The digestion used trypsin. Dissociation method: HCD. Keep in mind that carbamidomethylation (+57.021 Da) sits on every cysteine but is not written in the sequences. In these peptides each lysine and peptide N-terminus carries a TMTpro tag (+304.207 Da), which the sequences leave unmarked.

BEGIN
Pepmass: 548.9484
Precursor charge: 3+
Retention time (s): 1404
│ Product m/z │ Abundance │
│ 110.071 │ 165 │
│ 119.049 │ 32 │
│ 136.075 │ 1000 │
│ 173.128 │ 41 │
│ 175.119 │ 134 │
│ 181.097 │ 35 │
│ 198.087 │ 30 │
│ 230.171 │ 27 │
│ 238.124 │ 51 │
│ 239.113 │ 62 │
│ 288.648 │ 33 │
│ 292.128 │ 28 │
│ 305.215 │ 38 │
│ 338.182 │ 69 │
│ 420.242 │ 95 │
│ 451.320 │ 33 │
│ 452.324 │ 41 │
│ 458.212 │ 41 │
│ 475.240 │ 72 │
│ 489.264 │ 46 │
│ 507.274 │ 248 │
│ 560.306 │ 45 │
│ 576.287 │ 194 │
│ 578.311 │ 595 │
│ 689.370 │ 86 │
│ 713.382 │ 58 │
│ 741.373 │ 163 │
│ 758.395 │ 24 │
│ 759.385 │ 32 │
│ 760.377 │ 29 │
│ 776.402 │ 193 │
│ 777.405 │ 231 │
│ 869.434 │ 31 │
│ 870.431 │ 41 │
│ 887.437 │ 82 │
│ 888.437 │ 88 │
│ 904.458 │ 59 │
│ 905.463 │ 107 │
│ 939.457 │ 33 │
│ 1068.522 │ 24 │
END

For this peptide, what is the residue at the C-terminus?
Arginine, symbol R.

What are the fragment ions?
* 175.12 = y1 +R
* 338.18 = y2 +Y
* 475.24 = y3 +H
* 238.12 = y3(2+)
* 576.29 = y4 +T
* 288.65 = y4(2+)
* 689.37 = y5 +I
* 776.40 = y6 +S
* 904.46 = y7 +Q
* 420.24 = b1 +D
* 507.27 = b2 +S
* 578.31 = b3 +A
* 741.37 = b4 +Y
* 869.43 = b5 +Q
* 458.21 = y3-NH3
* 758.40 = y6-H2O
* 759.39 = y6-NH3
* 887.44 = y7-NH3
* 489.26 = b2-H2O
* 560.31 = b3-H2O
* 713.38 = a4
* 239.11 = internal TH
* 292.13 = internal YQ
* 110.07 = imm. H
* 136.08 = imm. Y
* 305.22 = intact tag
* 888.44 = y7-NH3 iso1

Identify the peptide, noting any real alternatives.
DSAYQSITHYR (confidence 0.99)

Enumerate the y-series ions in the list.
y1, y2, y3, y4, y5, y6 and y7.